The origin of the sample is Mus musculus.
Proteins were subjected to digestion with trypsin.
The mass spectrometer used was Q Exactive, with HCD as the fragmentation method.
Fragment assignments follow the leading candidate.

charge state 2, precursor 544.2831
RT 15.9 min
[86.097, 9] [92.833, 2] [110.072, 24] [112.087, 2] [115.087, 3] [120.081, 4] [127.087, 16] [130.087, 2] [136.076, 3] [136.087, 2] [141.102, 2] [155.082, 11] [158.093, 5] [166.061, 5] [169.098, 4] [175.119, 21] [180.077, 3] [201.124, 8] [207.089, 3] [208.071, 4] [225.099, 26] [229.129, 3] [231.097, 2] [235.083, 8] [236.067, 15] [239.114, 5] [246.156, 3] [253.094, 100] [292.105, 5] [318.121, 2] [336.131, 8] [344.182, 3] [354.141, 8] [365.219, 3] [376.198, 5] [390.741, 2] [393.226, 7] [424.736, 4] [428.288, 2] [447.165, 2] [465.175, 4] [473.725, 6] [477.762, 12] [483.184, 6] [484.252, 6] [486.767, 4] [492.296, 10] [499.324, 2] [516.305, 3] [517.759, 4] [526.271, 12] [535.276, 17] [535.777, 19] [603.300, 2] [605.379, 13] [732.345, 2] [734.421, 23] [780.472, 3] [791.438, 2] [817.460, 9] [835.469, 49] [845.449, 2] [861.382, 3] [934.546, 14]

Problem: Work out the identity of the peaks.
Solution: 175.119 y1 +R | 246.156 y2 +A | 393.226 y3 +F | 492.296 y4 +V | 605.379 y5 +I | 734.421 y6 +E | 835.469 y7 +T | 486.767 y8++ +H | 253.094 b2 +DH | 354.141 b3 +T | 483.184 b4 +E | 158.093 y1-NH3 | 229.129 y2-NH3 | 376.198 y3-NH3 | 817.460 y7-H2O | 477.762 y8-H2O++ | 235.083 b2-H2O | 336.131 b3-H2O | 465.175 b4-H2O | 225.099 a2 | 535.276 prec-H2O++ | 231.097 internal TE | 239.114 internal HT | 344.182 internal TEI | 86.097 imm. L/I | 110.072 imm. H | 112.087 imm. R-NH3 | 120.081 imm. F | 535.777 prec-H2O++ iso1

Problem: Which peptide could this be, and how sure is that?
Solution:
1) DHTEIVFAR (confident)

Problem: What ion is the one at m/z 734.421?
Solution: At m/z 734.421 the ion is y6, which denotes the last 6 residues (EIVFAR), charge 1+.

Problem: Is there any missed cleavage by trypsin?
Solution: None were missed.

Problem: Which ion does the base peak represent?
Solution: The m/z 253.094 peak is b2, meaning the first 2 residues (DH), charge 1+.